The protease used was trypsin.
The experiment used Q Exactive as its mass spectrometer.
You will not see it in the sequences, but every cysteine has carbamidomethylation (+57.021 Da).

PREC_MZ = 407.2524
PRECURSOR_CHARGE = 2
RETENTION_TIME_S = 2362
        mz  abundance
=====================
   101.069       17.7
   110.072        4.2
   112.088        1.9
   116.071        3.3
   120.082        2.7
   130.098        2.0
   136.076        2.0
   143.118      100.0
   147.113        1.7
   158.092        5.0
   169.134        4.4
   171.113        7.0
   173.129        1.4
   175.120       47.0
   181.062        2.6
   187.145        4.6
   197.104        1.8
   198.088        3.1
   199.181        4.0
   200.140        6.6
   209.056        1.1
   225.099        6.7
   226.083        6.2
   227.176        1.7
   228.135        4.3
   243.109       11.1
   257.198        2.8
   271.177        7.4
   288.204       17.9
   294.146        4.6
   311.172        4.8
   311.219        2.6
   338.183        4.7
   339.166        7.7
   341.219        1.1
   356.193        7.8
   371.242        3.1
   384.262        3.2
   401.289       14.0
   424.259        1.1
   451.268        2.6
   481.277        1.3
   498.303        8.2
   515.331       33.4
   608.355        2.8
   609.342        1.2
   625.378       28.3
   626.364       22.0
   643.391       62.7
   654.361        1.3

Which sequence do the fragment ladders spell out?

Charge 2+ and m/z 407.2524 put the neutral mass of the precursor at 812.490 Da.

y series, C-terminal residue first, counted from water plus a proton (19.018):
y1 175.120: +156.102 = R
y2 288.204: +113.084 = L/I
y3 401.289: +113.085 = L/I
y4 515.331: +114.042 = N
y5 643.391: +128.060 = Q
End of the y ladder to MH+: 170.11 = possibly A + V, or G + L/I

That gives [170.11]QNLLR; these steps do not settle the rest. Mass does not tell L from I, so L stands for either.

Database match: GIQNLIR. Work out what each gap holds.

Gap 170.11 -> GI (170.106)
Its calculated mass is 812.487 Da, and the precursor gives 812.490.

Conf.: 95%
Assigned peaks:
y1	175.120
y2	288.204
y3	401.289
y4	515.331
y5	643.391
b2	171.113
y1-17	158.092
y3-17	384.262
y4-17	498.303
y5-17	626.364
a2	143.118
a3	271.177
internal LI-28	199.181
internal NL-28	200.140
internal LI	227.176
internal NL	228.135
internal QN	243.109
internal NLI	341.219
internal IQN	356.193
immonium R-17	112.088